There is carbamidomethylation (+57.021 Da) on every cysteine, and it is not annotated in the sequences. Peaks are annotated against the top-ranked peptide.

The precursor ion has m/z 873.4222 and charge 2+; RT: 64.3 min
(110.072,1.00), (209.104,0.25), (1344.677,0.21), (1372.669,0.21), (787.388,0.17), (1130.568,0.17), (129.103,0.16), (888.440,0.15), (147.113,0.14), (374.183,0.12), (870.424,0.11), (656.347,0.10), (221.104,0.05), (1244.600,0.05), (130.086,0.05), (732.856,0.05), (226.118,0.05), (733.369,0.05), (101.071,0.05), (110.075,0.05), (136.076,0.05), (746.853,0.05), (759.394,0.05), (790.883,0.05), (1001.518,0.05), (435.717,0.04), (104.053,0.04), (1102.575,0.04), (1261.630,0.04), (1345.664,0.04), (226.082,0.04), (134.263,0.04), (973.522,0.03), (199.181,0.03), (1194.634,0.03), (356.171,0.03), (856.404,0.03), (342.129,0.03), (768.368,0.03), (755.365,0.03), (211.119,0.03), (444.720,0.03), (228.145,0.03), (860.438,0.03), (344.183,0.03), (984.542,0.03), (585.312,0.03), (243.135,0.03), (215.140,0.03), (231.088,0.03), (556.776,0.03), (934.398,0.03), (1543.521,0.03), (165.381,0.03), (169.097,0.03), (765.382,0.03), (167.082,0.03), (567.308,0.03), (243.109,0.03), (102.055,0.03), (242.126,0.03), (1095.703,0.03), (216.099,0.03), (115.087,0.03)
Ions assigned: 101.071: Q immonium | 102.055: E immonium | 104.053: M immonium | 110.072: H immonium | 209.104: int HA | 211.119: b2-NH3 | 215.140: int TL | 216.099: int NT | 228.145: b2 | 243.109: int NQ | 243.135: int LE | 344.183: int TLE | 356.171: y3-H2O | 374.183: y3 | 435.717: b9-H2O++ | 444.720: b9++ | 556.776: b11-H2O++ | 567.308: b6-H2O | 585.312: b6 | 656.347: b7 | 746.853: b14-NH3++ | 755.365: b14++ | 759.394: a8 | 787.388: b8 | 790.883: b15++ | 860.438: a9 | 870.424: b9-H2O | 888.440: b9 | 973.522: a10 | 1001.518: b10 | 1130.568: b11 | 1244.600: b12 | 1344.677: a13 | 1372.669: b13
ID: ARANTAAMTLENQHAF [0.99]
Mods: none; Calculated mass: 1744.8315 Da; Precursor error: -0.9 ppm; Bond coverage: 11 of 15; Protein: Meprin A subunit beta (Mep1b, Q61847); Residues: 689-704; Organism: Mus musculus; Residues whose order the peaks leave open: A1-R2, A3-A6

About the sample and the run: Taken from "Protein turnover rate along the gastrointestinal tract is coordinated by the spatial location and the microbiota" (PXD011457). The specimen is from Mus musculus. The study measures protein turnover and expression of intestinal epithelial cell proteins in mice by in vivo stable isotope labelling over time. Five intestinal segments are compared, and germ-free mice are compared with conventionally raised mice. Epithelial cells were lysed in boiling SDS buffer, digested with LysC by FASP and fractionated by SAX into pH fractions. Mucus samples were prepared by FASP with guanidinium chloride. Analysis was by nanoLC-MS/MS on a Q Exactive. Sample details: fraction: SAX fraction pH 11. The peptide ions were fragmented by HCD.